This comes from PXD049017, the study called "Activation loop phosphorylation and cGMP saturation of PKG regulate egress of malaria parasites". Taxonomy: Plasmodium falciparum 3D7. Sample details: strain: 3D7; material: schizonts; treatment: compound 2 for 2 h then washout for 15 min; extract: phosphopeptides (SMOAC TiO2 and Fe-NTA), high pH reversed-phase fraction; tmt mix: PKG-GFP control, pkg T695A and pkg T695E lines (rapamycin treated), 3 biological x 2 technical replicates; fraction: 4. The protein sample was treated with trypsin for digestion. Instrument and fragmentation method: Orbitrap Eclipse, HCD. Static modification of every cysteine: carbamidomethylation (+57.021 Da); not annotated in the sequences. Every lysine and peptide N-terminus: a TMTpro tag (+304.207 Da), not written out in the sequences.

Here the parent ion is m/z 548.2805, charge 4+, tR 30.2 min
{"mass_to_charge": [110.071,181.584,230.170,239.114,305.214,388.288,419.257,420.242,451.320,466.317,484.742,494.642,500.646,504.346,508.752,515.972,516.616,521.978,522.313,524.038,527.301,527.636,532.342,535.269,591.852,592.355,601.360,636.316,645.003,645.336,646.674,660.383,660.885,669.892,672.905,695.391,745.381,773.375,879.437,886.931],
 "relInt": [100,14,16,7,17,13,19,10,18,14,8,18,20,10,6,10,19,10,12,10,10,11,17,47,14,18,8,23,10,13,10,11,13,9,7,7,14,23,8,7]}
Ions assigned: y1 451.320 | b1 420.242 | b2 535.269 | b3 636.316 | b4 773.375 | y5-H3PO4(2+) 591.852 | y6-H3PO4(2+) 660.383 | a4 745.381 | H immonium 110.071 | tag ion 305.214 | y5-H3PO4(2+) iso1 592.355 | y6-H3PO4(2+) iso1 660.885
Best candidate: DDTHHS[Phospho]DDKK 99%
Theoretical neutral mass: 2189.0936 Da | Precursor mass error: -0.3 ppm | Share of listed intensity explained: 49% | Cleavages seen: 5 of 9 | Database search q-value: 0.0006 | Source protein: Bromodomain protein, putative (PF3D7_0110500, Q8I240) | Position in protein: 1498-1507 | Precursor neutral mass: 2189.093 Da | Order taken from the database: H5-K9